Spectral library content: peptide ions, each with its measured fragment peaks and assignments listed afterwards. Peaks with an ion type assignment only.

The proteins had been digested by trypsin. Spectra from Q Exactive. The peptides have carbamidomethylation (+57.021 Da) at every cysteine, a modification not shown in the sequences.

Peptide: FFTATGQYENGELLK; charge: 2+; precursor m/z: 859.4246
120.081;100 immonium F
129.102;17 y1-H2O+
147.113;13 y1+
231.111;10 FT-H2O internal
249.123;10 FT internal
256.129;7 TAT-H2O internal
260.197;10 y2+
267.149;64 a2+
274.141;9 TAT internal
295.145;30 b2+
301.112;9 ENG internal
373.280;9 y3+
378.180;27 b3-H2O+
396.191;19 b3+
559.344;8 y5+
673.389;22 y6+
802.430;18 y7+
965.493;35 y8+
1076.528;7 y9-NH3+
1093.553;7 y9+
1133.550;8 y10-NH3+
1150.575;44 y10+
1251.621;36 y11+
1322.660;21 y12+
1423.709;20 y13+
1717.842;12 precursor+
Confidence: 99%

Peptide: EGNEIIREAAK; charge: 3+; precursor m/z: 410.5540
86.097;100 immonium L/I
87.056;14 immonium N
102.055;29 a1+
112.085;9 immonium R-NH3
129.102;87 y1-H2O+
130.087;52 y1-NH3+
147.113;55 y1+
169.061;35 b2-H2O+
201.123;9 y2-NH3+
218.150;12 y2+
283.103;33 b3-H2O+
470.270;10 IREA internal
574.331;38 y5+
687.414;78 y6+
800.498;42 y7+
911.531;39 y8-H2O+
929.542;13 y8+
Confidence: 99%

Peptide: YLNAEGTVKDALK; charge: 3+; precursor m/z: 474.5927
136.076;100 immonium Y
147.112;17 y1+
249.160;37 a2+
331.234;5 y3+
446.260;5 y4+
573.311;6 y11++
574.356;5 y5+
831.491;17 y8+
960.534;11 y9+
Confidence: 99%